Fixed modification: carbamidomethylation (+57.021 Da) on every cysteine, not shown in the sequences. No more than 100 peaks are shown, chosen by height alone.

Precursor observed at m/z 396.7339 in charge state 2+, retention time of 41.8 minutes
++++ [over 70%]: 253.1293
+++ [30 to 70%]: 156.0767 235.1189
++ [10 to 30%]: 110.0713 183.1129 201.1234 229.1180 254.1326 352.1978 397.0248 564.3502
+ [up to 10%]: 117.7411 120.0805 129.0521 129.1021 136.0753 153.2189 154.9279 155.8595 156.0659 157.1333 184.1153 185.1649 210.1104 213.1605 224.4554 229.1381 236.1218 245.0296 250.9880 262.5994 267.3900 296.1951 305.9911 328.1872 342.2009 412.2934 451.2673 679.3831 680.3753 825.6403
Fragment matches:
- 156.0767: y1 +H
- 253.1293: y2 +P
- 352.1978: y3 +V
- 451.2673: y4 +V
- 564.3502: y5 +I
- 679.3831: y6 +D
- 229.1180: b2 +LD
- 342.2009: b3 +I
- 235.1189: y2-H2O
- 201.1234: a2
- 185.1649: int. IV-CO
- 213.1605: int. IV
- 296.1951: int. VVP
- 328.1872: int. DIV
- 110.0713: immonium H
- 236.1218: y2-H2O M+1
- 254.1326: y2 M+1
Potential peptides:
  LDIVVPH - 0.99
Mass error: -1.1 ppm; Cleavages seen: 6 of 6; Protein match: GDP-Man:Man(3)GlcNAc(2)-PP-Dol alpha-1,2-mannosyltransferase (ALG11, Q2TAA5); Taxon: Homo sapiens; Order taken from the database: none

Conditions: Sampled organism(s): Homo sapiens. Ion dissociation was performed by HCD.